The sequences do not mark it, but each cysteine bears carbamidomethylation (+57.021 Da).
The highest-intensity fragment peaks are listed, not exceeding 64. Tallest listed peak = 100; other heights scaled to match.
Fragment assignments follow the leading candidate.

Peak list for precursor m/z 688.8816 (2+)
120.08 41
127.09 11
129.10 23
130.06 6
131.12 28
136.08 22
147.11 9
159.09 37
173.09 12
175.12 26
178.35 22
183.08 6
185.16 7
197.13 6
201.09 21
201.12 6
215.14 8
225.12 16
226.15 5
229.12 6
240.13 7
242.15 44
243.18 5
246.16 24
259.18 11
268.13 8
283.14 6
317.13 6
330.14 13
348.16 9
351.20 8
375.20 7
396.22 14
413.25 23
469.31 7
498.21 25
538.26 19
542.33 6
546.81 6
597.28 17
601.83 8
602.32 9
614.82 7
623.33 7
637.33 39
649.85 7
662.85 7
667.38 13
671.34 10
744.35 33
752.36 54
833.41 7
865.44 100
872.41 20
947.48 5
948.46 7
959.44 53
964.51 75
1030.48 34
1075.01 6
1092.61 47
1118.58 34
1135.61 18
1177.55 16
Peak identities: 175.12 -> y1, 246.16 -> y2, 375.20 -> y3, 538.26 -> y4, 637.33 -> y5, 752.36 -> y6, 865.44 -> y7, 964.51 -> y8, 1135.61 -> y9, 242.15 -> b2, 413.25 -> b3, 947.48 -> y8-NH3, 1118.58 -> y9-NH3, 623.33 -> y10-H2O²⁺, 225.12 -> b2-NH3, 396.22 -> b3-NH3, 173.09 -> internal EA-CO, 183.08 -> internal EA-H2O, 201.09 -> internal EA, 201.12 -> internal LD-CO, 229.12 -> internal LD, 136.08 -> imm Y
Likeliest peptide: LQK[+43.0058]VLDVYEAR, probability 90%
Calculated mass: 1375.7460 Da
Mass error: +1.9 ppm
Share of listed intensity explained: 48%
Backbone bonds with an ion: 9 of 10
Precursor neutral mass: 1375.749 Da
Order not fixed by the main ion series: L1-Q2

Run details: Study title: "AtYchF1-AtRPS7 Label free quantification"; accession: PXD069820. Derived from Arabidopsis thaliana. Proteins were digested with trypsin. Instrument = Orbitrap Fusion Lumos; fragmentation = HCD.